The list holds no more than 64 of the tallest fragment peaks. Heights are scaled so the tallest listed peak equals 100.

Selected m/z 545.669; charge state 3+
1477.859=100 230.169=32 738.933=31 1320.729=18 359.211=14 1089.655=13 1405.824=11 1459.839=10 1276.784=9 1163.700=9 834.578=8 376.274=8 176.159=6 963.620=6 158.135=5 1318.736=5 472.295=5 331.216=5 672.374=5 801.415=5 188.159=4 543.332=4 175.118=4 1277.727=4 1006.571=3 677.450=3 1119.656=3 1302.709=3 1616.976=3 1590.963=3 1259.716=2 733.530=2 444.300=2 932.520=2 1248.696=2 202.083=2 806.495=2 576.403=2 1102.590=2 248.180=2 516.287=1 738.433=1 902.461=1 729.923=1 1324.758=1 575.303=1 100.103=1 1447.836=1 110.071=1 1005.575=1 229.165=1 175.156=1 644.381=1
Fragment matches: 376.27 = y1 +K[+229.1629] | 733.53 = y2 +K[+229.1629] | 834.58 = y3 +T | 963.62 = y4 +E | 1163.70 = y6 +AE | 1276.78 = y7 +I | 359.21 = b1 +[+229.1629]-E | 472.30 = b2 +I | 543.33 = b3 +A | 672.37 = b4 +E | 801.42 = b5 +E | 902.46 = b6 +T | 1259.72 = b7 +K[+229.1629] | 331.22 = a1 | 444.30 = a2 | 644.38 = a4 | 230.17 = cleaved tag
First choice: [+229.1629]-EIAEETK[+229.1629]K[+229.1629] - 0.99
PTMs: a TMT 6/10/11-plex tag on the N-terminus, a TMT 6/10/11-plex tag on K7 and a TMT 6/10/11-plex tag on K8
Elemental formula: C64[13C]12H130N13[15N]3O22
Explained intensity: 32%
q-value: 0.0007

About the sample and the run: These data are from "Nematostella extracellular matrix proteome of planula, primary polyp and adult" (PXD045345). The biological source of the sample is Nematostella vectensis. Conditions of this sample: material: decellularized mesoglea (extracellular matrix). Digestion: trypsin. Note that the instrument was Q Exactive.